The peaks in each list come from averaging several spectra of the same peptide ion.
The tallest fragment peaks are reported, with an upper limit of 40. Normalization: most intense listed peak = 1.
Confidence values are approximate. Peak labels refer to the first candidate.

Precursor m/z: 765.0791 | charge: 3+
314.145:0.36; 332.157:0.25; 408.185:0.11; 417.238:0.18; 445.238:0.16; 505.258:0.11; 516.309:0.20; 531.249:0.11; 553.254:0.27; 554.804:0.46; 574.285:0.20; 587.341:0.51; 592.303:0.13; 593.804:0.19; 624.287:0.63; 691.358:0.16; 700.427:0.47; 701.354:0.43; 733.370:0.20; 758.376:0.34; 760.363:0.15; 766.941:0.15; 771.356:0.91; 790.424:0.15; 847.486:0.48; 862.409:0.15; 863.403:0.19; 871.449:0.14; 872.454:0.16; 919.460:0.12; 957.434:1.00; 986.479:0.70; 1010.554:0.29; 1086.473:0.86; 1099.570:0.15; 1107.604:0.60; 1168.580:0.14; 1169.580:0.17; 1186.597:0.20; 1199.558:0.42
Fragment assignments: 314.145 b3-H2O, 332.157 b3, 408.185 PYF internal, 417.238 y4, 516.309 y5, 531.249 b5, 587.341 y6, 592.303 PYFLA internal, 700.427 y7, 701.354 b7, 758.376 b8, 847.486 y8, 871.449 b9, 986.479 b10, 1010.554 y9, 1099.570 b11, 1107.604 y10, 1168.580 b12-H2O, 1169.580 b12-NH3, 1186.597 b12
Interpretation: FPSAQAVGLDLSPYFLAVAAQK, near certain, 99%
Modified residues: none; Molecular formula: C108H165N25O30; Calculated mass: 2292.2154 Da

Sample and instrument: The sample was prepared from Zea mays. The spectra were recorded with CID fragmentation.